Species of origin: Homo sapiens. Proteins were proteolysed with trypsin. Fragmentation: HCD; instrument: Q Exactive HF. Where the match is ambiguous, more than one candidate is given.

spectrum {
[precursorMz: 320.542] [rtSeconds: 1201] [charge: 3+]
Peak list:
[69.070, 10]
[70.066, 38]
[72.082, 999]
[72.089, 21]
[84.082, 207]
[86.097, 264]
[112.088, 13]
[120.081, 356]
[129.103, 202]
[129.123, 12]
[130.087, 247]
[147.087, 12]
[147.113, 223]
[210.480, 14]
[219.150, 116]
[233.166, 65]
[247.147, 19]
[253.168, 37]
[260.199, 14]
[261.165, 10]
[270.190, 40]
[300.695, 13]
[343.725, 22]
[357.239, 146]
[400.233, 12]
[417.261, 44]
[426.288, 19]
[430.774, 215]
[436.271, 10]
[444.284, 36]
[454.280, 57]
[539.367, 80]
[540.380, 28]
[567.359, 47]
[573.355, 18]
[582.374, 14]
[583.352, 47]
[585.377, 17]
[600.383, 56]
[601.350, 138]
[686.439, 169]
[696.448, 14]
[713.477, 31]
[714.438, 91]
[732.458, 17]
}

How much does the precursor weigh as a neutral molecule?
With 1.00728 as the proton mass, (m/z − 1.00728) × 3 = 958.604 Da.

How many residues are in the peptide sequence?
Peptide length = 8 residues.

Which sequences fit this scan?
VFIRPSIK [almost certain, 99%]

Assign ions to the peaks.
147.113 = y1+; 260.199 = y2+; 444.284 = y4+; 600.383 = y5+; 300.695 = y5++; 713.477 = y6+; 357.239 = y6++; 430.774 = y7++; 247.147 = b2+; 129.103 = y1-H2O+; 130.087 = y1-NH3+; 582.374 = y5-H2O+; 583.352 = y5-NH3+; 696.448 = y6-NH3+; 219.150 = a2+; 417.261 = FIR internal; 454.280 = IRPS internal; 70.066 = imm(P); 72.082 = imm(V); 84.082 = imm(K-NH3); 86.097 = imm(L/I); 112.088 = imm(R-NH3); 120.081 = imm(F)

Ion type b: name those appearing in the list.
b2.

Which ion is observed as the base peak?
Peak m/z 72.082 -> imm(V): the immonium ion of valine.

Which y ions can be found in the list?
y1, y2, y4, y5, y6 and y7.